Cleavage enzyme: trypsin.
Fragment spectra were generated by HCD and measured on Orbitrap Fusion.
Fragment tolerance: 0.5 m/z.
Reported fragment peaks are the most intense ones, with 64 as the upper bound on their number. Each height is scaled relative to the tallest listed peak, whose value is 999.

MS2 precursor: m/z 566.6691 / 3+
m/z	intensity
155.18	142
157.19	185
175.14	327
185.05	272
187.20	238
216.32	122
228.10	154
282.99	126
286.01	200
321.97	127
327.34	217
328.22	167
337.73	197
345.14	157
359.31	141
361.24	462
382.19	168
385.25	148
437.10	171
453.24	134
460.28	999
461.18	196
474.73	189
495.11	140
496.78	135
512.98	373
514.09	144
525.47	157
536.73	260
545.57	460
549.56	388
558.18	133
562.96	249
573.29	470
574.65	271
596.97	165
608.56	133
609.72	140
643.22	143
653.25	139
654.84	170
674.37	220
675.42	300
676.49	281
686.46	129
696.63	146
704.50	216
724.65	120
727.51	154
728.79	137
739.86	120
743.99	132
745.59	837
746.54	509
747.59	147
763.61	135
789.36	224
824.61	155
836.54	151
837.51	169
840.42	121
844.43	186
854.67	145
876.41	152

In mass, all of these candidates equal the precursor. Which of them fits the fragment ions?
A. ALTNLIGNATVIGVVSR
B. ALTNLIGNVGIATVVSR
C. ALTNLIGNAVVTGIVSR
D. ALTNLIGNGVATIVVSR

D, that is, ALTNLIGNGVATIVVSR. The number of matched b and y ions is 7 for A, 8 for B, 7 for C and 13 for D.

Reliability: very high, 99%
Peak labels: 460.28 = y4; 745.59 = y7; 746.54 = y7 isotope; 573.29 = y5; 361.24 = y3; 512.98 = b11 2+; 175.14 = y1; 185.05 = b2; 536.73 = y11 2+; 674.37 = y6; 286.01 = b3; 461.18 = y4 isotope; 844.43 = y8; 382.19 = b4-H2O